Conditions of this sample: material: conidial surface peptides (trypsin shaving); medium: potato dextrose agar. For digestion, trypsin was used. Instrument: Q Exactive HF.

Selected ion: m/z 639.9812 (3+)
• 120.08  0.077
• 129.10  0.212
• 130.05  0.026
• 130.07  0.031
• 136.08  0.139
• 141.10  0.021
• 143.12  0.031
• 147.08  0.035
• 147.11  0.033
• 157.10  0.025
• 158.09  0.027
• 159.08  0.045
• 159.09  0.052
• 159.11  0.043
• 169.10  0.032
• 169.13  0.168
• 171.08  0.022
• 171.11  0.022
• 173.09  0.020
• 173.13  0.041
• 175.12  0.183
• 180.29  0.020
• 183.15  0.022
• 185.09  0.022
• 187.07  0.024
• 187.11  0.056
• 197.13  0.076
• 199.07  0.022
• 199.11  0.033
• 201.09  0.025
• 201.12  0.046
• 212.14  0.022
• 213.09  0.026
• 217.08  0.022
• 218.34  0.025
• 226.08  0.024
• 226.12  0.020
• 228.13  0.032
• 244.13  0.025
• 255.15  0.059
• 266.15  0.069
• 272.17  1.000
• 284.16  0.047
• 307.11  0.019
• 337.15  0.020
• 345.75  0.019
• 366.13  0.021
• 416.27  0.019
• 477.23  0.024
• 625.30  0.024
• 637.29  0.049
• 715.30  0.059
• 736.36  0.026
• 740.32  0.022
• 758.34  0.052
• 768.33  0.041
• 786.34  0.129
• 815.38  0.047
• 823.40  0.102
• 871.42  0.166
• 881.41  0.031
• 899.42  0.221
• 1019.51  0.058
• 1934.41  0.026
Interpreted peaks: 136.08 is immonium Y; 158.09 is y1-NH3; 159.08 is int. DA-CO; 159.11 is int. VS-CO; 169.10 is int. VS-H2O; 169.13 is int. PV-CO; 173.09 is int. EA-CO; 175.12 is y1; 185.09 is int. DP-CO; 187.07 is int. DA; 187.11 is int. VS; 197.13 is int. PV; 201.09 is int. EA; 213.09 is int. DP; 226.08 is b2-H2O; 255.15 is y2-NH3; 266.15 is int. PVS-H2O; 272.17 is y2; 284.16 is int. PVS; 366.13 is int. SYD; 637.29 is y5; 715.30 is b6; 736.36 is y6; 758.34 is a7; 768.33 is b7-H2O; 786.34 is b7; 823.40 is y7; 871.42 is a8; 881.41 is b8-H2O; 899.42 is b8
Best candidate: ENEARDAIPVSVSYDPR
Estimated probability: 99%
Formula: C81H128N24O30; Matched intensity: 71%; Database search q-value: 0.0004; Observed mass: 1916.922 Da; Cleavage: one end was not made by the enzyme; Order not shown by the fragments: E1-D6, P9-V10, S13-D15